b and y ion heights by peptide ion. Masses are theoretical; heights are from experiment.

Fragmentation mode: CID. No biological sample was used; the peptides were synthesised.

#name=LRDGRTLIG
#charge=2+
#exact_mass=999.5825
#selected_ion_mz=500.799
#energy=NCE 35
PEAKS
189.123	0.120 y2
270.192	0.280 b2
299.675	0.240 b5^2
302.207	0.010 y3
308.692	0.130 y6^2
350.198	0.240 b6^2
366.206	0.030 y7^2
385.219	0.720 b3
403.255	0.040 y4
406.741	0.760 b7^2
442.241	0.060 b4
444.257	0.200 y8^2
463.283	0.810 b8^2
559.356	0.020 y5
598.342	0.210 b5
616.378	0.860 y6
699.390	0.400 b6
731.405	1.000 y7
812.474	0.030 b7

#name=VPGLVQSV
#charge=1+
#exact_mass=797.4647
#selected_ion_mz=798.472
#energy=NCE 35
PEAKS
254.150	0.030 b3
333.177	0.080 y3
367.234	0.910 b4
432.245	0.070 y4
466.302	0.920 b5
545.329	0.020 y5
594.361	0.970 b6
602.351	0.030 y6
681.393	0.500 b7
699.404	1.000 y7

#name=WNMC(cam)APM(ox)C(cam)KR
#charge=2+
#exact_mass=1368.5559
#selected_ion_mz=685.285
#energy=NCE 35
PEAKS
301.130	0.268 b2
303.214	0.042 y2
354.170	0.028 y5^2
389.689	0.028 y6^2
432.170	0.141 b3
463.245	0.085 y3
469.704	0.070 y7^2
535.224	0.662 y8^2
592.201	0.423 b4
598.229	0.085 b9^2
610.280	0.070 y4
663.238	0.310 b5
707.333	1.000 y5
760.291	0.014 b6
778.370	0.479 y6
907.326	0.028 b7
938.401	0.563 y7
1069.441	0.310 y8
1183.484	0.028 y9
1195.452	0.113 b9

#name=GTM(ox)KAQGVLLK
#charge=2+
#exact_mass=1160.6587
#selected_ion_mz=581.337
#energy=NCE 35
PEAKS
260.197	0.214 y2
373.281	0.357 y3
428.784	0.143 y8^2
434.207	0.286 b4
472.349	0.143 y4
502.302	0.571 y9^2
505.244	0.143 b5
529.371	0.357 y5
552.826	0.143 y10^2
633.302	0.071 b6
657.429	0.357 y6
728.466	1.000 y7
789.392	0.286 b8
856.561	0.428 y8
902.476	0.214 b9
1015.560	0.286 b10

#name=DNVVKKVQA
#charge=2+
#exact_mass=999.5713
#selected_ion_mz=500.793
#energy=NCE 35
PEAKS
218.114	0.028 y2
230.077	0.528 b2
317.182	0.028 y3
329.146	0.417 b3
336.724	0.028 y6^2
386.258	0.306 y7^2
428.214	0.167 b4
443.279	1.000 y8^2
445.277	0.194 y4
456.269	0.167 b8^2
556.309	0.083 b5
573.372	0.417 y5
672.440	0.722 y6
684.404	0.111 b6
771.509	0.111 y7
783.472	0.194 b7

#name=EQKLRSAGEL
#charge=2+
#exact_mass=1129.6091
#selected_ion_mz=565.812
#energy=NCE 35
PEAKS
499.287	0.250 b4
500.265	1.000 b9^2
501.291	0.750 y9^2
632.336	0.500 y6
745.420	0.500 y7
873.515	0.250 y8

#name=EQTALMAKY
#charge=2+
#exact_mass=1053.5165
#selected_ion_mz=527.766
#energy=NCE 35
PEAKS
182.081	0.330 y1
258.108	0.034 b2
310.176	0.352 y2
359.156	0.011 b3
381.213	0.557 y3
399.215	0.034 y7^2
430.193	0.023 b4
437.229	0.159 b8^2
463.244	0.011 y8^2
512.254	1.000 y4
543.277	0.034 b5
625.338	0.375 y5
674.318	0.045 b6
696.375	0.091 y6
745.355	0.125 b7
797.423	0.205 y7
873.450	0.125 b8

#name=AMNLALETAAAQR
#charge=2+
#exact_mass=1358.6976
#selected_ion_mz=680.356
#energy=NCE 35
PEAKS
303.178	0.180 y2
317.128	0.100 b3
374.215	0.550 y3
430.212	0.120 b4
445.252	1.000 y4
501.249	0.250 b5
516.289	0.420 y5
579.317	0.100 y11^2
614.333	0.310 b6
617.337	0.520 y6
743.376	0.200 b7
746.379	0.720 y7
844.423	0.180 b8
859.463	0.740 y8
915.460	0.360 b9
930.500	0.430 y9
986.498	0.450 b10
1043.584	0.070 y10
1057.535	0.220 b11
1157.627	0.040 y11
1185.593	0.110 b12

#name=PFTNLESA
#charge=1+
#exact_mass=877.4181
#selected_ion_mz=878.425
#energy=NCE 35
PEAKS
346.176	0.120 b3
460.219	0.160 b4
533.257	0.020 y5
573.303	0.570 b5
634.304	0.060 y6
702.346	1.000 b6
789.378	0.430 b7